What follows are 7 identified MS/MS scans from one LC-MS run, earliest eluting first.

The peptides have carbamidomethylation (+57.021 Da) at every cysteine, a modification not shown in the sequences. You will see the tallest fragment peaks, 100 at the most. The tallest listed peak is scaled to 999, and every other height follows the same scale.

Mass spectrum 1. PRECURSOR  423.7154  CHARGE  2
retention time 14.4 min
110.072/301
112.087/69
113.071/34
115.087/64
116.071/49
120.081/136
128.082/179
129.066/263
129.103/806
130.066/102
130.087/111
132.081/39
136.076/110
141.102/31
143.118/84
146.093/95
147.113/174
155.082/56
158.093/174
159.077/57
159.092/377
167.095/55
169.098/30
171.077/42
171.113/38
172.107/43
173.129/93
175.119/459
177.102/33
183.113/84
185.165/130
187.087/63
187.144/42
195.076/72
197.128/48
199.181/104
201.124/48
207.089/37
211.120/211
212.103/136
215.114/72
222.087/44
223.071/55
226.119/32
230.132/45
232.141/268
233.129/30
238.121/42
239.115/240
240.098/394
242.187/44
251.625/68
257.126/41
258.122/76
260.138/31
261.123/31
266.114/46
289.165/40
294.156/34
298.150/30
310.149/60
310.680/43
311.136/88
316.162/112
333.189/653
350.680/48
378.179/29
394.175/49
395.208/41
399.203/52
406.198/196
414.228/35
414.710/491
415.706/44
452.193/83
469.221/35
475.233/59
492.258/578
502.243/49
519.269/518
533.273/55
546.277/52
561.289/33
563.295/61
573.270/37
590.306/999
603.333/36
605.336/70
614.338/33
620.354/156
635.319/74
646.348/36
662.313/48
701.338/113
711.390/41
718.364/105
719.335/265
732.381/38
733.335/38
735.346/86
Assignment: QQAWTGR - 99%
Precursor error: +2.2 ppm | Stretches of unproven order: none
Annotation: 175.119: y1 | 232.141: y2 | 333.189: y3 | 519.269: y4 | 260.138: y4²⁺ | 590.306: y5 | 718.364: y6 | 257.126: b2 | 158.093: y1-NH3 | 215.114: y2-NH3 | 316.162: y3-NH3 | 502.243: y4-NH3 | 251.625: y4-NH3²⁺ | 701.338: y6-NH3 | 350.680: y6-H2O²⁺ | 239.115: b2-H2O | 240.098: b2-NH3 | 310.149: b3-H2O | 311.136: b3-NH3 | 414.710: prec-H2O²⁺ | 159.077: int. TG | 258.122: int. AW | 112.087: imm R-NH3 | 159.092: imm W

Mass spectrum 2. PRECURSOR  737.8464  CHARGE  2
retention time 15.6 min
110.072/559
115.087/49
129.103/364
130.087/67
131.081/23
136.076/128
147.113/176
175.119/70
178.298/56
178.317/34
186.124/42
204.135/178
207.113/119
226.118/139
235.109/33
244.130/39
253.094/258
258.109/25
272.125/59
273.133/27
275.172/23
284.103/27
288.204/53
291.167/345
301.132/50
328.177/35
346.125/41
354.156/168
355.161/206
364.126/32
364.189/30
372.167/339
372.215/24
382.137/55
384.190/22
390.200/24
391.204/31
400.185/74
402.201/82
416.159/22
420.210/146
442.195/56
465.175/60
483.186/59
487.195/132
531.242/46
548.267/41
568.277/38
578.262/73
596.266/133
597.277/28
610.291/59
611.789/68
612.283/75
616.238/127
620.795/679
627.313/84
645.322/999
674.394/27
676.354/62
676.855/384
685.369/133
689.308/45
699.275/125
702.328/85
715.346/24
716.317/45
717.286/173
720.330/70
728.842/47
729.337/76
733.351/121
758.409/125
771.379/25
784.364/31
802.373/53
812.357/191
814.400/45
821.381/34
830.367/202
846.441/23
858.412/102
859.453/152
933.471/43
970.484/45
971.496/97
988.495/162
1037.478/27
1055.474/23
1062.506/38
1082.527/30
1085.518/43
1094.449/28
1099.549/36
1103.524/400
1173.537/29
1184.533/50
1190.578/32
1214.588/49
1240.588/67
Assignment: AYHDETLPQESGK - 99%
Precursor error: +3.2 ppm | Stretches of unproven order: none
Annotation: 147.113: y1 | 204.135: y2 | 291.167: y3 | 420.210: y4 | 548.267: y5 | 645.322: y6 | 758.409: y7 | 859.453: y8 | 988.495: y9 | 1103.524: y10 | 1240.588: y11 | 620.795: y11²⁺ | 702.328: y12²⁺ | 235.109: b2 | 372.167: b3 | 487.195: b4 | 616.238: b5 | 717.286: b6 | 830.367: b7 | 1055.474: b9 | 1184.533: b10 | 129.103: y1-H2O | 130.087: y1-NH3 | 186.124: y2-H2O | 402.201: y4-H2O | 531.242: y5-NH3 | 627.313: y6-H2O | 970.484: y9-H2O | 1085.518: y10-H2O | 611.789: y11-H2O²⁺ | 612.283: y11-NH3²⁺ | 354.156: b3-H2O | 699.275: b6-H2O | 812.357: b7-H2O | 1037.478: b9-H2O | 207.113: a2 | 802.373: a7 | 728.842: prec-H2O²⁺ | 729.337: prec-NH3²⁺ | 226.118: int. PQ | 253.094: int. HD | 258.109: int. QE | 273.133: int. YH-CO | 301.132: int. YH | 346.125: int. DET | 355.161: int. PQE | 364.126: int. HDE-H2O | 382.137: int. HDE | 416.159: int. YHD | 442.195: int. PQES | 483.186: int. HDET | 110.072: imm H | 136.076: imm Y

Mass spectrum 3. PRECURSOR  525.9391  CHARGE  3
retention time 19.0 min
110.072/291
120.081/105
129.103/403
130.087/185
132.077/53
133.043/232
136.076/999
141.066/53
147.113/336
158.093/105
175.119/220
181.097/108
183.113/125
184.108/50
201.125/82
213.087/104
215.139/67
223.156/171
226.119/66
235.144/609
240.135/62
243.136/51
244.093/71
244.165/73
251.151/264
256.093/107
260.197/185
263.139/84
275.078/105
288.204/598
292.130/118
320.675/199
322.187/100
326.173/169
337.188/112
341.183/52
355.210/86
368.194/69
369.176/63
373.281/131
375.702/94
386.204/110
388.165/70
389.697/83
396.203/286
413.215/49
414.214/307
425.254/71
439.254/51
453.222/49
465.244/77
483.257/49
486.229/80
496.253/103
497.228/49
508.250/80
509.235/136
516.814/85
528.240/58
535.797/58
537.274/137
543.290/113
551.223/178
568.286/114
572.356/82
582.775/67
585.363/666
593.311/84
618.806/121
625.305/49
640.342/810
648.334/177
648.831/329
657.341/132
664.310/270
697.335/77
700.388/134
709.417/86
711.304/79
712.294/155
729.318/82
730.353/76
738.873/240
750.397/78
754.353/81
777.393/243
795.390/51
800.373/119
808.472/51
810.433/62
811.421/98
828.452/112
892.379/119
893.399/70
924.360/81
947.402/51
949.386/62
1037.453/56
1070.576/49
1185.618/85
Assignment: VYQDNKQDPDLLK - 99%
Precursor error: +0.9 ppm | Stretches of unproven order: N5-K6, P9-D10
Annotation: 147.113: y1 | 260.197: y2 | 373.281: y3 | 585.363: y5 | 700.388: y6 | 828.452: y7 | 1070.576: y9 | 535.797: y9²⁺ | 1185.618: y10 | 593.311: y10²⁺ | 657.341: y11²⁺ | 738.873: y12²⁺ | 263.139: b2 | 129.103: y1-H2O | 130.087: y1-NH3 | 810.433: y7-H2O | 811.421: y7-NH3 | 648.334: y11-H2O²⁺ | 648.831: y11-NH3²⁺ | 730.353: b6-H2O | 235.144: a2 | 326.173: int. PDL | 439.254: int. PDLL | 486.229: int. QDNK | 136.076: imm Y

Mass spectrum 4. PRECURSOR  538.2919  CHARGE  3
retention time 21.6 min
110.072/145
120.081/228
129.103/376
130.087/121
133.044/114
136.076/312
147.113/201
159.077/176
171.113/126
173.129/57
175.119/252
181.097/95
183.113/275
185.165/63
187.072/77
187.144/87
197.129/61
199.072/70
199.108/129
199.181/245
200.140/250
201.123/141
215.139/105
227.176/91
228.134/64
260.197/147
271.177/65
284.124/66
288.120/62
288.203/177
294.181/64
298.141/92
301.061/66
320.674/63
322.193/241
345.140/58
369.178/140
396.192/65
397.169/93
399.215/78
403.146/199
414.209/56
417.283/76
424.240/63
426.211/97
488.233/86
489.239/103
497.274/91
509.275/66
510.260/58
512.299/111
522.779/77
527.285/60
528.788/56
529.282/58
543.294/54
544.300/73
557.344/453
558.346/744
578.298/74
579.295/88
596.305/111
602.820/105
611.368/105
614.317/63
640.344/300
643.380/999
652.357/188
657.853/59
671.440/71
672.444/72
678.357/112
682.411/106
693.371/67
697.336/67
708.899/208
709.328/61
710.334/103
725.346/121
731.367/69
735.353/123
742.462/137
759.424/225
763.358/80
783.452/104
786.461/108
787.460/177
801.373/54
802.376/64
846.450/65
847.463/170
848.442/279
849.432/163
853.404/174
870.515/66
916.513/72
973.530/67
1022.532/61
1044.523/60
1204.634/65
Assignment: QVADLSEQVPEAAKK - 99%
Precursor error: +4.4 ppm | Stretches of unproven order: Q1-V2, D4-L5, Q8-V9, P10-E11, A12-K14
Annotation: 147.113: y1 | 417.283: y4 | 643.380: y6 | 322.193: y6²⁺ | 870.515: y8 | 657.853: y12²⁺ | 693.371: y13²⁺ | 228.134: b2 | 527.285: b5 | 614.317: b6 | 129.103: y1-H2O | 130.087: y1-NH3 | 396.192: b4-H2O | 397.169: b4-NH3 | 509.275: b5-H2O | 510.260: b5-NH3 | 596.305: b6-H2O | 725.346: b7-H2O | 853.404: b8-H2O | 200.140: a2 | 271.177: a3 | 298.141: int. PEA | 345.140: int. SEQ | 369.178: int. PEAA | 497.274: int. PEAAK

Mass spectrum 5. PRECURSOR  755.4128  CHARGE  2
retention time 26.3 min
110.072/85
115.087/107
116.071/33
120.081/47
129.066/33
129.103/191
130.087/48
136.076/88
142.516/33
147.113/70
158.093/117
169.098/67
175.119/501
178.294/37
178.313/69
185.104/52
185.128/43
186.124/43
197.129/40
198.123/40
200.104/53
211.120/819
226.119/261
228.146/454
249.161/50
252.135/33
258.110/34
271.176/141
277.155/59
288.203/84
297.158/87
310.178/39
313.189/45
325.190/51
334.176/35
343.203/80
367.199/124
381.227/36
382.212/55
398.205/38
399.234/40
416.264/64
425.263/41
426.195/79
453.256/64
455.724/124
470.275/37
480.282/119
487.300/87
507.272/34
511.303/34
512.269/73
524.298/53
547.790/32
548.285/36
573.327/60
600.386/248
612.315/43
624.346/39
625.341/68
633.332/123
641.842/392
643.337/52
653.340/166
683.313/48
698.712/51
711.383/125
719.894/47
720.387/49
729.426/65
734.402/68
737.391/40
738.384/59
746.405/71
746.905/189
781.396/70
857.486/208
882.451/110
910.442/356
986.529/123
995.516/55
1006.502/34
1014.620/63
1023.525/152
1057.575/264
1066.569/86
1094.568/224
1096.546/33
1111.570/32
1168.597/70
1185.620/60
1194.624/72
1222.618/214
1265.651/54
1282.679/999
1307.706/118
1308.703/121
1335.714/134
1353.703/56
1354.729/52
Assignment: ARPQAEQELAQLR - 99%
Precursor error: +3.4 ppm | Stretches of unproven order: none
Annotation: 175.119: y1 | 288.203: y2 | 416.264: y3 | 487.300: y4 | 600.386: y5 | 729.426: y6 | 857.486: y7 | 986.529: y8 | 1057.575: y9 | 1185.620: y10 | 1282.679: y11 | 641.842: y11²⁺ | 719.894: y12²⁺ | 228.146: b2 | 453.256: b4 | 524.298: b5 | 653.340: b6 | 781.396: b7 | 910.442: b8 | 455.724: b8²⁺ | 1023.525: b9 | 512.269: b9²⁺ | 1094.568: b10 | 547.790: b10²⁺ | 1222.618: b11 | 1335.714: b12 | 158.093: y1-NH3 | 271.176: y2-NH3 | 399.234: y3-NH3 | 470.275: y4-NH3 | 1168.597: y10-NH3 | 1265.651: y11-NH3 | 633.332: y11-NH3²⁺ | 711.383: y12-NH3²⁺ | 211.120: b2-NH3 | 507.272: b5-NH3 | 1006.502: b9-NH3 | 425.263: a4 | 625.341: a6 | 882.451: a8 | 1066.569: a10 | 1194.624: a11 | 1307.706: a12 | 746.405: prec-H2O²⁺ | 746.905: prec-NH3²⁺ | 185.128: int. LA | 198.123: int. PQ-CO | 200.104: int. QA | 226.119: int. PQ | 258.110: int. EQ | 297.158: int. PQA | 313.189: int. LAQ | 1308.703: a12 13C

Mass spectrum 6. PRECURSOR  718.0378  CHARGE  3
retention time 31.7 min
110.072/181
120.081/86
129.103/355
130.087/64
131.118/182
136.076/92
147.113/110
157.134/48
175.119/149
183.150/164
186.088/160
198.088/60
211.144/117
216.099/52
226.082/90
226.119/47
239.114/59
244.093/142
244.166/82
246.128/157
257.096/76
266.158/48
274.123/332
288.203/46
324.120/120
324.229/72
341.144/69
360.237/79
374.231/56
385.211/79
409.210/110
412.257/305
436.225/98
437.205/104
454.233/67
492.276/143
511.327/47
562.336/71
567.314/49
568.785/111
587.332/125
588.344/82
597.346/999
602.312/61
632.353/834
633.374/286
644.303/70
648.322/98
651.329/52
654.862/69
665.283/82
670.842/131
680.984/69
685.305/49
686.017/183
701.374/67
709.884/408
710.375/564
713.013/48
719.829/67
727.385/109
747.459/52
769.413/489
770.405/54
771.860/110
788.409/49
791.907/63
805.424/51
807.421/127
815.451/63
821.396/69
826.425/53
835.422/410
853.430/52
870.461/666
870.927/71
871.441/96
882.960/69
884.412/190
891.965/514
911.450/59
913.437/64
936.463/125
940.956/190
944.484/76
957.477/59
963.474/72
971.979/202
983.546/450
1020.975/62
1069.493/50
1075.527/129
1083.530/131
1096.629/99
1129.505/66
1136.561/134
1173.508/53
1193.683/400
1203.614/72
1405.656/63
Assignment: KVGAEVDEGEDYIHVVPPAK - 90%
Precursor error: +3.1 ppm | Stretches of unproven order: K1-D11, Y12-I13, P17-A19
Annotation: 147.113: y1 | 412.257: y4 | 511.327: y5 | 747.459: y7 | 374.231: y7²⁺ | 1129.505: b11 | 1405.656: b13 | 771.860: b14²⁺ | 821.396: b15²⁺ | 870.927: b16²⁺ | 129.103: y1-H2O | 130.087: y1-NH3 | 211.144: b2-NH3 | 567.314: b6-NH3 | 110.072: imm H | 136.076: imm Y

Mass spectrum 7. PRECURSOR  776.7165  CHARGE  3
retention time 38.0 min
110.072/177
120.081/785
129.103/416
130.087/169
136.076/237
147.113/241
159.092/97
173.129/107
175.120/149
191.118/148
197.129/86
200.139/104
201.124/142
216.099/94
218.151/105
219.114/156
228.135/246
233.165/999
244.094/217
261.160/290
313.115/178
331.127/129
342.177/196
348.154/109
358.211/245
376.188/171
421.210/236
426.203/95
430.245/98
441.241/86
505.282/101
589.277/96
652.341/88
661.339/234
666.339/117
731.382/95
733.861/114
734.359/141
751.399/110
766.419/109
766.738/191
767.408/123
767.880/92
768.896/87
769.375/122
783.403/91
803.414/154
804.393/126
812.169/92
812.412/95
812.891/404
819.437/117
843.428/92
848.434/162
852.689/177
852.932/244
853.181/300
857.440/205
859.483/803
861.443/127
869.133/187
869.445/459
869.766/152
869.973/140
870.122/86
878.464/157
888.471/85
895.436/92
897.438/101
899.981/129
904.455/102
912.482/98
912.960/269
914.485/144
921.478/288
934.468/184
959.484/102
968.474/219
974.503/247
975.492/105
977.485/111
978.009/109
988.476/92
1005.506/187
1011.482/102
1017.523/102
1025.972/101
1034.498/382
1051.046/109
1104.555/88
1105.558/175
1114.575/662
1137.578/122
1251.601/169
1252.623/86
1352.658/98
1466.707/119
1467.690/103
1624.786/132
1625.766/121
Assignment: FIDQSISANTNYDPTRFPGGK - 99%
Precursor error: +4.1 ppm | Stretches of unproven order: F1-I2, P14-R16
Annotation: 147.113: y1 | 358.211: y4 | 505.282: y5 | 859.483: y8 | 430.245: y8²⁺ | 974.503: y9 | 1137.578: y10 | 1251.601: y11 | 1352.658: y12 | 1466.707: y13 | 733.861: y13²⁺ | 769.375: y14²⁺ | 1624.786: y15 | 812.891: y15²⁺ | 869.445: y16²⁺ | 912.960: y17²⁺ | 261.160: b2 | 376.188: b3 | 1034.498: b18²⁺ | 129.103: y1-H2O | 130.087: y1-NH3 | 804.393: y15-NH3²⁺ | 904.455: y17-NH3²⁺ | 968.474: y18-NH3²⁺ | 1025.972: b18-NH3²⁺ | 233.165: a2 | 313.115: int. DQS-H2O | 331.127: int. DQS | 120.081: imm F | 136.076: imm Y | 734.359: y13²⁺ 13C

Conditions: The digest was prepared with trypsin. Fragmentation by HCD; spectra measured on Orbitrap Fusion Lumos.